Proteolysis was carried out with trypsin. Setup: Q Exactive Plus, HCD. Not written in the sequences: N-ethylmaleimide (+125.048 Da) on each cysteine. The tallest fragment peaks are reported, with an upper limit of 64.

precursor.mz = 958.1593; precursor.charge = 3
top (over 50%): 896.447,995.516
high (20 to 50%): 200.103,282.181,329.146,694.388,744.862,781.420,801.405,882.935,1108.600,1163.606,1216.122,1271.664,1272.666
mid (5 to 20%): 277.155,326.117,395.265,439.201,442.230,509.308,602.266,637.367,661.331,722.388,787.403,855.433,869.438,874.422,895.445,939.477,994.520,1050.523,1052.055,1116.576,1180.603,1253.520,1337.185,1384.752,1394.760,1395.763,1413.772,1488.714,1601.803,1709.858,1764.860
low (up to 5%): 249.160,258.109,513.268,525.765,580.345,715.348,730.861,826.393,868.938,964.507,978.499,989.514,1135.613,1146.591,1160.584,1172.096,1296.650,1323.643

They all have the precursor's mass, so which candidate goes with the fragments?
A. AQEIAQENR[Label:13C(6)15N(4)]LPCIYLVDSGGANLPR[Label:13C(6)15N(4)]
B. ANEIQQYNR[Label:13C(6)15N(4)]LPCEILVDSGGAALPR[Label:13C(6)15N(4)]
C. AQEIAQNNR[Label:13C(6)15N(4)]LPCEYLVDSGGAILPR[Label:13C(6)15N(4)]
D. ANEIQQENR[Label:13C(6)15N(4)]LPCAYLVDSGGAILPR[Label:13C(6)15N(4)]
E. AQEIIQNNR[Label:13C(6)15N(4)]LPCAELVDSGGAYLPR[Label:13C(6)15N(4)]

Best fit: A

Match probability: 0.99
Explained peaks: {"282.181": "y2", "395.265": "y3", "509.308": "y4", "580.345": "y5", "637.367": "y6", "694.388": "y7", "781.420": "y8", "896.447": "y9", "995.516": "y10", "1108.600": "y11", "1271.664": "y12", "1384.752": "y13", "1709.858": "y15", "855.433": "y15^2", "1052.055": "y18^2", "1116.576": "y19^2", "1180.603": "y20^2", "1216.122": "y21^2", "1272.666": "y22^2", "1337.185": "y23^2", "200.103": "b2", "329.146": "b3", "442.230": "b4", "513.268": "b5", "1050.523": "b9", "525.765": "b9^2", "1163.606": "b10", "1488.714": "b12", "744.862": "b12^2", "1601.803": "b13", "801.405": "b13^2", "1764.860": "b14", "882.935": "b14^2", "939.477": "b15^2", "1172.096": "y20-17^2", "874.422": "b14-17^2", "1135.613": "a10", "249.160": "int IY-28", "258.109": "int QE", "277.155": "int IY", "326.117": "int PC", "439.201": "int LPC", "602.266": "int PCIY", "715.348": "int PCIYL"}